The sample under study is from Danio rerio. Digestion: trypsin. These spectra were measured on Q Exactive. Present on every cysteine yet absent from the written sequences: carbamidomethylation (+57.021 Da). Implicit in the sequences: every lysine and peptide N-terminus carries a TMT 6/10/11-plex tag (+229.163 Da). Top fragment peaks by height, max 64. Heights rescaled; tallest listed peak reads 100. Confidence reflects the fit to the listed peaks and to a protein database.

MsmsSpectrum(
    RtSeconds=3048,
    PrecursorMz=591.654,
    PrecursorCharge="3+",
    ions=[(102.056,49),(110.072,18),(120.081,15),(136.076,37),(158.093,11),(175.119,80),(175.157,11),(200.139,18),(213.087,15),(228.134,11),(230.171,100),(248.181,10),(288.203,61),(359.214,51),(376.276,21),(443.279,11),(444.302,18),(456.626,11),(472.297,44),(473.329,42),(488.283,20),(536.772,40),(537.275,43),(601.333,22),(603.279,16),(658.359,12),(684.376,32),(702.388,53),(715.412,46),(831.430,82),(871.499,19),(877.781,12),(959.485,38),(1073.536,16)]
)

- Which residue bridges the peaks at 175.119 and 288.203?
  Observed 113.084, residue mass 113.084, matched to leucine or isoleucine (L/I).

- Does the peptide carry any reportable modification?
  No.

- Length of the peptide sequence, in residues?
  Peptide length = 14 residues.

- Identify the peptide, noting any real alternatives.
  EIETEAGVNLAELR
Confidence in the match: confident

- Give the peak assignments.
  102.056,imm(E)
158.093,y1-NH3
175.119,y1
200.139,internal NL-CO
228.134,internal NL
230.171,cleaved tag
288.203,y2
359.214,b1
444.302,a2
472.297,b2
488.283,y4
684.376,b4-H2O
702.388,b4
715.412,y6
831.430,b5
871.499,y8
959.485,b7